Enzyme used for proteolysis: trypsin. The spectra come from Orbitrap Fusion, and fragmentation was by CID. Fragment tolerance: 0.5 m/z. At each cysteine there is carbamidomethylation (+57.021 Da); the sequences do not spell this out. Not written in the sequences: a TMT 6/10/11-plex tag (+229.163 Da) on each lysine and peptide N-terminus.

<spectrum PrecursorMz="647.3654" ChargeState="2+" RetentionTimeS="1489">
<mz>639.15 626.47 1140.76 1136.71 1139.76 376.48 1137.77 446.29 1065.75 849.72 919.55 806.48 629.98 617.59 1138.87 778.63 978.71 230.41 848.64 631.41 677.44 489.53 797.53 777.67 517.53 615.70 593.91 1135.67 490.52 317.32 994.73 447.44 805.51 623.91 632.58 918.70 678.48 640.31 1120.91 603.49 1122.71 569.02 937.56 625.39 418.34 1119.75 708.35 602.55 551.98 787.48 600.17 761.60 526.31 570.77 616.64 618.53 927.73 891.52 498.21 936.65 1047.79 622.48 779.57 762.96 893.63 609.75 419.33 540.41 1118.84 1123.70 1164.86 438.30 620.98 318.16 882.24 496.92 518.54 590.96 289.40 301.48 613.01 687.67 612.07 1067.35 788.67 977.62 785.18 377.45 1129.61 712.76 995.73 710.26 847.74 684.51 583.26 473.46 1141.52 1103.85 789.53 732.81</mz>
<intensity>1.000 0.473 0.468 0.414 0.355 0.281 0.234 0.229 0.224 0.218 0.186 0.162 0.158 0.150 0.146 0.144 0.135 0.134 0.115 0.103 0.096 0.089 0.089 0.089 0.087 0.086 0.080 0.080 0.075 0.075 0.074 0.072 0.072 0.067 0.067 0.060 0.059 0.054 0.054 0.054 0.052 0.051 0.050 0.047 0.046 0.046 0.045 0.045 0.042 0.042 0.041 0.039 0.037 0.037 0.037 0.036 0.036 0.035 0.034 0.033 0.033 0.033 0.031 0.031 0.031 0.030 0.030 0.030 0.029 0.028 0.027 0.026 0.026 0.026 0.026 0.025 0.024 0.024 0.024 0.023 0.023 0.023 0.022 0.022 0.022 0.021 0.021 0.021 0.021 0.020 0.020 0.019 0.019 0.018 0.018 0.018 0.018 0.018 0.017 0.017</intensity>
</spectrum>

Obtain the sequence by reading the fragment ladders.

Precursor at m/z 647.3654 and 2+, hence neutral mass 1292.716 Da.

y ladder as read from the C-terminus, with water plus a proton (19.018) as the base:
y1 376.48: +357.46 = K(+229.16)
y2 489.53: +113.05 = L/I
y3 617.59: +128.06 = Q
y4 777.67: +160.08 = C(+57.02)
y5 848.64: +70.97 = A
y6 977.62: +128.98 = E
Beyond the last y ion, up to the whole peptide (MH+): 316.10 = S with the terminal +229.16

b fragments, read from the N-terminus, starting with one proton (1.007):
b1 317.32: +316.31 = S with the terminal +229.16
b2 446.29: +128.97 = E
b3 517.53: +71.24 = A
b4 677.44: +159.91 = C(+57.02)
b5 805.51: +128.07 = Q
b6 918.70: +113.19 = L/I
(MH+ - H2O) less the final b ion: 357.01 = K(+229.16)

For the matched peptide, SEACQLK, the calculated mass is 1292.716 Da. The mass differences alone cannot distinguish L from I.

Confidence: 98%
Identified fragments: a1 289.40, b1 317.32, y1 376.48, y1 isotope 377.45, a2 418.34, b2 446.29, b2 isotope 447.44, y2 489.53, b3 517.53, b3 isotope 518.54, y3 617.59, y3 isotope 618.53, b4 677.44, y4 777.67, b5-18 787.48, b5-18 isotope 788.67, b5 805.51, y5 848.64, b6 918.70, y6 977.62